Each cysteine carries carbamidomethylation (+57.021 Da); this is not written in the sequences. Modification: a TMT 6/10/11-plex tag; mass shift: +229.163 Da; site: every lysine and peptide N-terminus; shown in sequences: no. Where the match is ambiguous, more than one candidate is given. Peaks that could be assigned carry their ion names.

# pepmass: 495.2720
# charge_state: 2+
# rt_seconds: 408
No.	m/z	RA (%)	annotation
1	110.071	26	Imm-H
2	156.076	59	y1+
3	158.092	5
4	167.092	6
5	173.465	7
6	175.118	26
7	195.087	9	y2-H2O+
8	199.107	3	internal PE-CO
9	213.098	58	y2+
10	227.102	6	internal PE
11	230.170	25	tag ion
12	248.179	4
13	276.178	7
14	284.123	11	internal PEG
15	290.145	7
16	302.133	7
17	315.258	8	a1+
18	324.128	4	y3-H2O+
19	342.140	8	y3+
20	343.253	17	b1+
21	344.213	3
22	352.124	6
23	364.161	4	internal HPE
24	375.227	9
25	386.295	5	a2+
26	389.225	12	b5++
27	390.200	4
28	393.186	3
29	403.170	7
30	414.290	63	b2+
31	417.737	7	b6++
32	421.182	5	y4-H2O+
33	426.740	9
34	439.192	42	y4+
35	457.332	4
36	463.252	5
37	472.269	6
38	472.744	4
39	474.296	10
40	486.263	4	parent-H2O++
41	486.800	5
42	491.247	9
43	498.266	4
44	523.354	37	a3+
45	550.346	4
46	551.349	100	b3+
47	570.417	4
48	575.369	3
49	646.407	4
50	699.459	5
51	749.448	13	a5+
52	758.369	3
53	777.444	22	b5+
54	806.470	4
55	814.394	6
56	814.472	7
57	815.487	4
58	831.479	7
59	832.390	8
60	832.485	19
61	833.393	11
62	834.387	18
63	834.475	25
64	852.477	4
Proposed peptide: IAHPEGH 99%
Formula: C41[13C]4H69N12[15N]O12
Intensity explained: 65%
Bond coverage: 6 of 6
Protein's organism: Chaetomium thermophilum
Measured neutral mass: 988.529 Da
Peptide ends: one end was not made by the enzyme
Order not fixed by the main ion series: none

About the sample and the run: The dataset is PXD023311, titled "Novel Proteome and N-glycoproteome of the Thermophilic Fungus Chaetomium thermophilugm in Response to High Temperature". Taxonomy: Thermochaetoides thermophila. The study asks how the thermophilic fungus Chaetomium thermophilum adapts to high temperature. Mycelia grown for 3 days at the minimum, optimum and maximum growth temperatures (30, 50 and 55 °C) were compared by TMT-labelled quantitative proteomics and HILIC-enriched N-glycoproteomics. Conditions of this sample: strain: CGMCC 3.17990; material: mycelium; medium: CCM medium; time: 3 days growth; temperature: 30, 50 and 55 °C mixed in one TMT set; fraction: 6. Enzyme used for proteolysis: trypsin. The instrument was Q Exactive Plus, and the fragmentation method was HCD.